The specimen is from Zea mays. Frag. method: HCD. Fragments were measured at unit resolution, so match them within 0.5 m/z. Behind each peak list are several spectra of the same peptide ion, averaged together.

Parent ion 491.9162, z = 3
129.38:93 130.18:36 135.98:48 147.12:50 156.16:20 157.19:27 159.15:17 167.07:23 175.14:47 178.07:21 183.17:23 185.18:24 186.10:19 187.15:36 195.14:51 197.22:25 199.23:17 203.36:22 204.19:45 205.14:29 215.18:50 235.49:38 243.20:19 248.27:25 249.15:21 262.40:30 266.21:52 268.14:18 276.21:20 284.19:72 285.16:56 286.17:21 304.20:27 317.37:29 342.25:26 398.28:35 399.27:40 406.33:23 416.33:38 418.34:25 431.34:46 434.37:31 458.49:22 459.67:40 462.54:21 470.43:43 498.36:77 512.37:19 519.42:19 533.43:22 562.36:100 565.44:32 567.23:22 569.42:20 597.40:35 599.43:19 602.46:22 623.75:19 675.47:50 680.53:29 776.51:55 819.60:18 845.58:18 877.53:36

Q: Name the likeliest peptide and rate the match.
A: GHM(+15.99)GVVTTIMFHK
P(correct): 0.99

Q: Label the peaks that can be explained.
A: [(147.12, "y1"), (195.14, "b2"), (266.21, "y2-18"), (284.19, "y2"), (342.25, "b3"), (399.27, "b4"), (431.34, "y3"), (498.36, "b5"), (562.36, "y4"), (567.23, "y10^2+"), (597.40, "b6"), (675.47, "y5"), (776.51, "y6"), (877.53, "y7")]

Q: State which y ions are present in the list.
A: y1, y2, y3, y4, y5, y6, y7 and y10.

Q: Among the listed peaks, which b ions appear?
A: b2, b3, b4, b5 and b6.

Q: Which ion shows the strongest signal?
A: At m/z 562.36: y4, corresponding to the last 4 residues (MFHK), charge 1+.